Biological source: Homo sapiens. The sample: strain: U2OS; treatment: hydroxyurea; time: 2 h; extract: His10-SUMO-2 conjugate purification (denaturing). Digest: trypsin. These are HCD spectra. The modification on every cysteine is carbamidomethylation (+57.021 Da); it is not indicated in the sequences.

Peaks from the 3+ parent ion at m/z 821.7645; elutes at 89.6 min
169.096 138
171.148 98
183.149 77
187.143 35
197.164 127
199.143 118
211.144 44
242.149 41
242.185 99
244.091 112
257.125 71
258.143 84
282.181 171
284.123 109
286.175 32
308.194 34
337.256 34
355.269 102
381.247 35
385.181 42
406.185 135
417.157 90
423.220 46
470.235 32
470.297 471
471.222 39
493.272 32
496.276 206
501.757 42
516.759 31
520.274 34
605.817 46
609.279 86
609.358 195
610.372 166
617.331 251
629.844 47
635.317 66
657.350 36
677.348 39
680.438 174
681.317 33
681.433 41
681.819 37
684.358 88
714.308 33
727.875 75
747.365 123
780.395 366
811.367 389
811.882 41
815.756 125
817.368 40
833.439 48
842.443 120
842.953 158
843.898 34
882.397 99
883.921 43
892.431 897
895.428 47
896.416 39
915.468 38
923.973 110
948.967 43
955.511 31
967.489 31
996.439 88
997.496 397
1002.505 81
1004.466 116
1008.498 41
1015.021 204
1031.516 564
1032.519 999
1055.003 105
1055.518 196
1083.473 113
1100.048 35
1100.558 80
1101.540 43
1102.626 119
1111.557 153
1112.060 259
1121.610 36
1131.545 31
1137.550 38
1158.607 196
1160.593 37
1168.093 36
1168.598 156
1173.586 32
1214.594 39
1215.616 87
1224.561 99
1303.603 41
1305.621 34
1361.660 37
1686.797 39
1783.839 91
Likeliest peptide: KIIDPLPPIDHSEIDYPPFEK
Match probability: 0.99
Mods: none | Elemental formula: C116H175N25O34 | Precursor error: -0.7 ppm | Matched intensity: 40% | Bond coverage: 16 of 20 | Precursor neutral mass: 2462.272 Da
Identified fragments: 242.185 = b2; 258.143 = y2-H2O; 308.194 = int(PLP); 337.256 = b3-H2O; 355.269 = b3; 423.220 = y3; 470.297 = b4; 471.222 = int(PPFE); 520.274 = y4; 617.331 = y5; 680.438 = b6; 681.317 = y11²⁺; 681.819 = y11²⁺+i; 780.395 = y6; 815.756 = precursor-H2O³⁺; 833.439 = b15-H2O²⁺; 842.443 = b15²⁺; 843.898 = y14²⁺; 883.921 = y15-NH3²⁺; 892.431 = y15²⁺; 895.428 = y7; 915.468 = b16-NH3²⁺; 923.973 = b16²⁺; 948.967 = y16²⁺; 997.496 = y17²⁺; 1008.498 = y8; 1055.003 = y18²⁺; 1111.557 = y19²⁺; 1112.060 = y19²⁺+i; 1137.550 = y9; 1168.093 = y20²⁺; 1224.561 = y10; 1361.660 = y11; 1686.797 = y14; 1783.839 = y15